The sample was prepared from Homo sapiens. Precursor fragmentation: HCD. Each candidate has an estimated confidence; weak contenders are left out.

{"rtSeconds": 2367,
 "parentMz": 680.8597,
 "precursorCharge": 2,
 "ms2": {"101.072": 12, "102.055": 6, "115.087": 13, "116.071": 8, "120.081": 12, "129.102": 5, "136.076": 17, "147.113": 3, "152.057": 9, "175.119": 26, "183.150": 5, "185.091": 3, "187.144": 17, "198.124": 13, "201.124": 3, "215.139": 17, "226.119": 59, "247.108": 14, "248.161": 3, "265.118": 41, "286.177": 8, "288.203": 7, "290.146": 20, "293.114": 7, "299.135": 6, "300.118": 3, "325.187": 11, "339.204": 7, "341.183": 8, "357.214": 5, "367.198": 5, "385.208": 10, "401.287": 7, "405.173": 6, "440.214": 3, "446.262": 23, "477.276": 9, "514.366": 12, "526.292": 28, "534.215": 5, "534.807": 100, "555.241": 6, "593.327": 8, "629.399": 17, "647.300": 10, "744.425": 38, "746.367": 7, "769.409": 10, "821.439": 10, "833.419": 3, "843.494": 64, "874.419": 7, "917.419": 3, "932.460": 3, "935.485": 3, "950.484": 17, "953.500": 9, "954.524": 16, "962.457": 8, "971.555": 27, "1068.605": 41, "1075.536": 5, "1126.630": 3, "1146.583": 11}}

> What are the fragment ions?
* 175.119 = y1 +R
* 288.203 = y2 +L
* 401.287 = y3 +L
* 629.399 = y5 +DL
* 744.425 = y6 +D
* 843.494 = y7 +V
* 971.555 = y8 +Q
* 1068.605 = y9 +P
* 534.807 = y9^2
* 293.114 = b2 +EY
* 954.524 = y8-NH3
* 477.276 = y8-H2O^2
* 526.292 = y9-NH3^2
* 102.055 = a1
* 265.118 = a2
* 198.124 = int. PQ-CO
* 226.119 = int. PQ
* 325.187 = int. PQV
* 440.214 = int. PQVD
* 555.241 = int. PQVDD
* 101.072 = imm Q
* 136.076 = imm Y

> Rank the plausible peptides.
1. EYPQVDDLLLR (confidence 99%)

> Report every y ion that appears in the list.
y1, y2, y3, y5, y6, y7, y8 and y9.